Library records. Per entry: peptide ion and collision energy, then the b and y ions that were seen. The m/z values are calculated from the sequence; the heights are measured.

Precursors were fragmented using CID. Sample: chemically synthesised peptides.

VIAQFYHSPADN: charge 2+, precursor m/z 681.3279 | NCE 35
(213.16,5) <b2>
(248.09,4) <y2>
(284.20,4) <b3>
(412.26,4) <b4>
(416.18,5) <y4>
(503.21,6) <y5>
(522.27,2) <b9(2+)>
(539.73,2) <y9(2+)>
(557.79,8) <b10(2+)>
(559.32,9) <b5>
(575.25,14) <y10(2+)>
(615.30,100) <b11(2+)>
(631.79,2) <y11(2+)>
(640.27,9) <y6>
(722.39,5) <b6>
(803.33,12) <y7>
(859.45,8) <b7>
(946.48,9) <b8>
(950.40,12) <y8>
(1043.53,1) <b9>
(1078.46,5) <y9>
(1114.57,17) <b10>
(1149.50,18) <y10>
(1229.59,13) <b11>

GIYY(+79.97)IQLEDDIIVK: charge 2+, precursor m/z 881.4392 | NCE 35
(334.18,7) <b3>
(359.27,17) <y3>
(472.35,8) <y4>
(577.21,40) <b4>
(587.38,10) <y5>
(690.29,47) <b5>
(702.40,52) <y6>
(714.85,3) <y11(2+)>
(796.39,85) <y12(2+)>
(818.35,57) <b6>
(831.45,100) <y7>
(931.43,59) <b7>
(944.53,84) <y8>
(1060.48,35) <b8>
(1072.59,69) <y9>
(1175.50,6) <b9>
(1185.67,37) <y10>
(1290.53,8) <b10>
(1403.61,19) <b11>
(1428.70,10) <y11>
(1516.70,18) <b12>
(1591.77,4) <y12>
(1615.77,22) <b13>

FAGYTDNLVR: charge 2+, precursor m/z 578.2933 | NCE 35
(175.12,5) <y1>
(219.11,28) <b2>
(274.19,11) <y2>
(276.13,19) <b3>
(359.20,2) <y6(2+)>
(387.27,4) <y3>
(439.20,19) <b4>
(440.73,2) <y7(2+)>
(469.24,5) <y8(2+)>
(501.31,11) <y4>
(504.76,10) <y9(2+)>
(540.25,7) <b5>
(616.34,25) <y5>
(655.27,6) <b6>
(717.39,98) <y6>
(880.45,13) <y7>
(882.40,3) <b8>
(937.47,100) <y8>
(981.47,5) <b9>
(1008.51,6) <y9>

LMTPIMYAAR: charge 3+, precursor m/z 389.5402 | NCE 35
(159.10,4) <y3(2+)>
(175.12,8) <y1>
(240.63,57) <y4(2+)>
(245.13,2) <b2>
(246.16,19) <y2>
(306.15,39) <y5(2+)>
(317.19,37) <y3>
(346.18,3) <b3>
(362.69,4) <y6(2+)>
(411.22,2) <y7(2+)>
(443.23,3) <b4>
(461.74,4) <y8(2+)>
(480.26,100) <y4>
(527.26,1) <y9(2+)>
(556.32,11) <b5>
(611.30,13) <y5>
(687.36,3) <b6>

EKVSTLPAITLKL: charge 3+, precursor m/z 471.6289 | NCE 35
(260.20,3) <y2>
(294.21,3) <y5(2+)>
(329.73,6) <y6(2+)>
(373.28,5) <y3>
(378.22,100) <b7(2+)>
(413.74,6) <b8(2+)>
(434.80,2) <y8(2+)>
(444.25,2) <b4>
(520.80,5) <b10(2+)>
(545.29,2) <b5>
(577.34,4) <b11(2+)>
(578.37,1) <y11(2+)>
(587.41,6) <y5>
(641.39,67) <b12(2+)>
(642.42,24) <y12(2+)>
(658.45,28) <y6>
(755.50,15) <y7>
(826.47,2) <b8>

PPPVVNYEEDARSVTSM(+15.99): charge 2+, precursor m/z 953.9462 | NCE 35
(354.13,2) <y3>
(391.23,4) <b4>
(490.30,7) <b5>
(604.35,2) <b6>
(684.33,2) <b12(2+)>
(696.33,3) <y6>
(727.85,2) <b13(2+)>
(767.41,44) <b7>
(777.38,7) <b14(2+)>
(827.91,4) <b15(2+)>
(856.89,9) <y15(2+)>
(871.42,6) <b16(2+)>
(882.40,7) <y8>
(896.45,20) <b8>
(905.42,100) <y16(2+)>
(1011.44,8) <y9>
(1025.49,4) <b9>
(1140.52,52) <b10>
(1211.56,1) <b11>
(1303.55,9) <y11>
(1367.66,2) <b12>
(1417.59,15) <y12>
(1516.66,9) <y13>
(1553.76,2) <b14>
(1615.73,1) <y14>
(1712.78,12) <y15>